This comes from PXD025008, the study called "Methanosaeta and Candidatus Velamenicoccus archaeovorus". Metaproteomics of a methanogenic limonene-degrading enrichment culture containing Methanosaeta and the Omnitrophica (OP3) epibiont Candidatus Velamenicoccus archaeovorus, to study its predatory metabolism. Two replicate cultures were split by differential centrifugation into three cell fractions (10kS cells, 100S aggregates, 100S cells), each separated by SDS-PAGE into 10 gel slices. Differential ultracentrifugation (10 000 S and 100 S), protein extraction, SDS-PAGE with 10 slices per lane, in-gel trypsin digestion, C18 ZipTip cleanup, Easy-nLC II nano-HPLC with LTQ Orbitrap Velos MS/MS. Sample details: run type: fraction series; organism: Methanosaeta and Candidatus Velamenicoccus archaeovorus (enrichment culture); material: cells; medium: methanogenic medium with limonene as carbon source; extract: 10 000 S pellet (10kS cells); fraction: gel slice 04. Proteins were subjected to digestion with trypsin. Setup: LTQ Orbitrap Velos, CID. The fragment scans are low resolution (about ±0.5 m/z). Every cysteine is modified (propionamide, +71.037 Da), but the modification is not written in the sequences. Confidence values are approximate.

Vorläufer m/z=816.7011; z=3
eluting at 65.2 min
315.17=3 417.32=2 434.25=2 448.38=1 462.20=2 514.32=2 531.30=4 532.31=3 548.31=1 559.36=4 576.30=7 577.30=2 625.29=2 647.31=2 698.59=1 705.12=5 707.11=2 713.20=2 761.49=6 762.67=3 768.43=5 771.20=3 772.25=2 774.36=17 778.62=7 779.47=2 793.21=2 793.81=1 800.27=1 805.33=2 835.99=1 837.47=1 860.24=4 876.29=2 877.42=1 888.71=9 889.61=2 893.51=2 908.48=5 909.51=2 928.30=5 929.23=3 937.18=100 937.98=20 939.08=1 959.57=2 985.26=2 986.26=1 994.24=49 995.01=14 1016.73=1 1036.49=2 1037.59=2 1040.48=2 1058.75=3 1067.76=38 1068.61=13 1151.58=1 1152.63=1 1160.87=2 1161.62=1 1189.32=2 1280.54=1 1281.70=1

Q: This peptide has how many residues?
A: 20 residues.

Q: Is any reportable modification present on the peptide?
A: Negative.

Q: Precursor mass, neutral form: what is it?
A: Neutral mass = 3 × (m/z − 1.00728) = 2447.081 Da.

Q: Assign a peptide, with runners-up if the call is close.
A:
#1 AGWFNPGYFKEDQFNDDLER - 99%

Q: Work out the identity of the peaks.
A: 937.18: y15^2+, 994.24: y16^2+, 1067.76: y17^2+, 774.36: y18^3+, 888.71: y14^2+, 778.62: y12^2+, 761.49: y6, 908.48: y7, 705.12: y11^2+, 559.36: b5-NH3, 762.67: y6 13C, 315.17: b3, 1189.32: y19^2+, 434.25: a4, 1036.49: y8, 417.32: y3, 893.51: b8, 707.11: b12^2+, 909.51: y7 13C, 1037.59: y8 13C